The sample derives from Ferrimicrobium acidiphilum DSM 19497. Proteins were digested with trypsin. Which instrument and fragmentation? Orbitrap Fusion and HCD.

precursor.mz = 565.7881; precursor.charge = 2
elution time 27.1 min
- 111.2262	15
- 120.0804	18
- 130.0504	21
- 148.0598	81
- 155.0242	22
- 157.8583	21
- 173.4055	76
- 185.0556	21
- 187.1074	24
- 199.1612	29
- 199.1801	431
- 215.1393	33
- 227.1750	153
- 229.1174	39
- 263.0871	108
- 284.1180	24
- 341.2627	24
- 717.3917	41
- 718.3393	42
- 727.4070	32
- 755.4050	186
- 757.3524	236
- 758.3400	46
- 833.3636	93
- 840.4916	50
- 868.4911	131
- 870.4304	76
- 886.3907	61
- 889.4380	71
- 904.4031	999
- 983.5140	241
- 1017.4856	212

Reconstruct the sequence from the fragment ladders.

The precursor, m/z 565.7881 with charge state 2+, has neutral mass 1129.562 Da.

Starting from water plus a proton (19.018), the y series reads from the C-terminus:
y1 148.0598: +129.0420 = E
y2 263.0871: +115.0273 = D
y(n) 718.3393: +455.2522 = a gap, left open
y(n) 833.3636: +115.0243 = D
y(n) 904.4031: +71.0395 = A
y(n) 1017.4856: +113.0825 = L/I
The whole peptide (MH+) lies 113.08 above the last y ion, matching L/I

The b series goes from the N-terminus, and its starting value is a proton (1.007):
b2 227.1750: +226.1677 = tentatively L/I + L/I
b(n) 755.4050: +528.2300 = a gap, left open
b(n) 868.4911: +113.0861 = L/I
b(n) 983.5140: +115.0229 = D
Delta mass, final b ion to full peptide (MH+ minus water): 129.04 = E

Given the precursor mass, the b ion at 755.4050 and the y ion at 718.3393 break bonds that are 342.17 apart: perhaps R + W (order unknown)

Result: LLAD<342.17>LDE, incomplete where a mass is shown. Leu and Ile weigh the same, so both are written L.

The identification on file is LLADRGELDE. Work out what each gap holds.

342.17 = RGE (calculated 342.165)
The whole peptide comes to 1129.562 Da, against 1129.562 measured.

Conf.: confident
Peak assignments:
148.0598: y1+
263.0871: y2+
718.3393: y6+
833.3636: y7+
904.4031: y8+
1017.4856: y9+
227.1750: b2+
755.4050: b7+
868.4911: b8+
983.5140: b9+
130.0504: y1-H2O+
886.3907: y8-H2O+
199.1801: a2+
727.4070: a7+
840.4916: a8+
229.1174: internal-LD